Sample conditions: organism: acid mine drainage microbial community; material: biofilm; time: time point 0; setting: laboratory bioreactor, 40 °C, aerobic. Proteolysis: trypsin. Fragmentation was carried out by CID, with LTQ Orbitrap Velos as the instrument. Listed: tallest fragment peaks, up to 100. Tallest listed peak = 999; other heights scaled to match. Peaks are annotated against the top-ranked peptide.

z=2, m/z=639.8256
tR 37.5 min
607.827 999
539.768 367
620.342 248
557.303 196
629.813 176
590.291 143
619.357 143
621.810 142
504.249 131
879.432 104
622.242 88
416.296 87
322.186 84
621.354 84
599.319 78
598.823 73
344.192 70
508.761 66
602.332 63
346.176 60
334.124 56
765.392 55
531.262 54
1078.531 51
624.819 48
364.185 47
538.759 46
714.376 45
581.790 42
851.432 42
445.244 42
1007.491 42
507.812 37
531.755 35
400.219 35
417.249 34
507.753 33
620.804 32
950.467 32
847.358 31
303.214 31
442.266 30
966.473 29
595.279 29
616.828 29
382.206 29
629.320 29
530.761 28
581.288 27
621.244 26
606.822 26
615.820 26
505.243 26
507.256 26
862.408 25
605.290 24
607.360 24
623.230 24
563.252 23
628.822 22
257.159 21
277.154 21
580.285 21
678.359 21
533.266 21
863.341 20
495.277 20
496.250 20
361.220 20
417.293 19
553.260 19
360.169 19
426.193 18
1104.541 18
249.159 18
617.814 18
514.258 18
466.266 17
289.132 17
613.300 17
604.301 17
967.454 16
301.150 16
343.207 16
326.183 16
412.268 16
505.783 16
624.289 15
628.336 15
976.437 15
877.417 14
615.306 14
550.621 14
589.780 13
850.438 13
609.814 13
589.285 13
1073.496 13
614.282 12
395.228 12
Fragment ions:
607.83  prec-CH4SO(2+)
539.77  y10(2+)
590.29  y11(2+)
504.25  y9(2+)
879.43  y7
416.30  y3
765.39  y6
531.26  y10-NH3(2+)
1078.53  y10
1007.49  y9
400.22  b5
950.47  y8
303.21  y2
382.21  b5-H2O
530.76  y10-H2O(2+)
581.29  y11-H2O(2+)
862.41  y7-NH3
678.36  y5
496.25  b6-H2O
1104.54  b11
514.26  b6
301.15  internal TAGA
976.44  b10
Candidates:
1. VTAGANSM(+15.99)DIKR - 99%
Calculated mass: 1277.6398 Da
Error: -2.5 ppm
Share of listed intensity explained: 43%
Cleavages seen: 10 of 11
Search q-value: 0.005
Precursor neutral mass: 1277.637 Da
Cleavage: one end was not made by the enzyme
Order taken from the database: M8-D9